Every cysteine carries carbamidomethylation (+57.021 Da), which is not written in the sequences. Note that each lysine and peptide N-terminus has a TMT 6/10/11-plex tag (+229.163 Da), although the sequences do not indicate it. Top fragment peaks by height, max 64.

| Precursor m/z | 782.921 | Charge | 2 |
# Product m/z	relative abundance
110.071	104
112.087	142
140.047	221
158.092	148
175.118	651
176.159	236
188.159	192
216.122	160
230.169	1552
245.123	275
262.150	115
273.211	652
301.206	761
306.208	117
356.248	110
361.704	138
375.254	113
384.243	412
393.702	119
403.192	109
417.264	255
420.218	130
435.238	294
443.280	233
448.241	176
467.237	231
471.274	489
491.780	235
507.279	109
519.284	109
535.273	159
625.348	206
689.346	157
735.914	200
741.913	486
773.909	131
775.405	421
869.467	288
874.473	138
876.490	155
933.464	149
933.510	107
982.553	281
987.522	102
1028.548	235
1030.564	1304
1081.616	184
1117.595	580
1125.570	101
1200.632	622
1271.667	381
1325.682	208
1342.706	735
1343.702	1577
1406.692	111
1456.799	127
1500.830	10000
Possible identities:
#1 AM(ox)SPGPFLVSASR [99%]
Modifications: oxidation on M2 | Molecular formula: C66[13C]4H114N17[15N]O20S | Calculated mass: 1563.8282 Da | Cleavages seen: 10 of 12 | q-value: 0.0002 | From protein: Lissencephaly-1 homolog (v1g242515, A7S338) | Organism: Nematostella vectensis | Precursor neutral mass: 1563.827 Da | Order taken from the database: P6-F7, S10-A11
Interpreted peaks: 230.17 = tag ion | 1030.56 = y10+ | 301.21 = b1+ | 273.21 = a1+ | 175.12 = y1+ | 1200.63 = y12-CH4SO+ | 1117.60 = y11+ | 471.27 = b3-CH4SO+ | 384.24 = b2-CH4SO+ | 869.47 = b7-CH4SO+ | 982.55 = b8-CH4SO+ | 245.12 = y2-NH3+ | 1028.55 = b8-H2O+ | 625.35 = b5-CH4SO+ | 1081.62 = b9-CH4SO+ | 448.24 = b2+ | 535.27 = b3+ | 689.35 = b5+ | 876.49 = y8+ | 933.46 = b7+ | 158.09 = y1-NH3+ | 112.09 = imm(R-NH3) | 773.91 = parent-H2O++ | 420.22 = y4+ | 262.15 = y2+ | 519.28 = y5+ | 507.28 = a3+ | 403.19 = y4-NH3+ | 933.51 = y9+

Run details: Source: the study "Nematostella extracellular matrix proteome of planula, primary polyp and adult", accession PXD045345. Sample from Nematostella vectensis. Recorded for this sample: material: decellularized mesoglea (extracellular matrix). Digestion was done with trypsin. The experiment used Q Exactive as its mass spectrometer.